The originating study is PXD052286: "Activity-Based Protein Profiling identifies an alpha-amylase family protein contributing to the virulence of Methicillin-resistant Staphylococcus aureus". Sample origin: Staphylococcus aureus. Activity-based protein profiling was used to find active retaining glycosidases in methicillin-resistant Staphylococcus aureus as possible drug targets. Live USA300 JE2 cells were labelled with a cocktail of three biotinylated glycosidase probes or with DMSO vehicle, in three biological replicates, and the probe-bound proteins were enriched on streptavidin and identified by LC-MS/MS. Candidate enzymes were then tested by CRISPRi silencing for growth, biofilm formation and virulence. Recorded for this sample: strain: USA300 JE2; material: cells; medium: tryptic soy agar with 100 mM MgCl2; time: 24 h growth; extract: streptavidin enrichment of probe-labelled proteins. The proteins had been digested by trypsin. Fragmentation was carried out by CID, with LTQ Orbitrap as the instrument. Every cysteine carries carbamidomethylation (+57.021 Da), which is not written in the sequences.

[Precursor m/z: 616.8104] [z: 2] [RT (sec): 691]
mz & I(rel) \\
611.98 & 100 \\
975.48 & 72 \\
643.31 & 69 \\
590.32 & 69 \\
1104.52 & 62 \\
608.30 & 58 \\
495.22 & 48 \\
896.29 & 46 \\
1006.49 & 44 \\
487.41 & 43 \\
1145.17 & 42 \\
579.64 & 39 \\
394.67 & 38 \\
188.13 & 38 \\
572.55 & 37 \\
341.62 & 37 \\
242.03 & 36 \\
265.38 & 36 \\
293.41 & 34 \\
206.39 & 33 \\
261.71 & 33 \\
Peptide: KENGVDLSQDK
Conf.: fairly high
Formula: C50H85N15O21
Monoisotopic mass: 1231.6044 Da
Bond coverage: 3 of 10
Protein match: Chaperone protein DnaK (dnaK, P45554)
Observed mass: 1231.606 Da
Residues whose order the peaks leave open: N3-D6, L7-K11
Labelled peaks: 590.32: y5, 975.48: y9, 1104.52: y10 +E, 643.31: b6, 608.30: p-NH3(2+)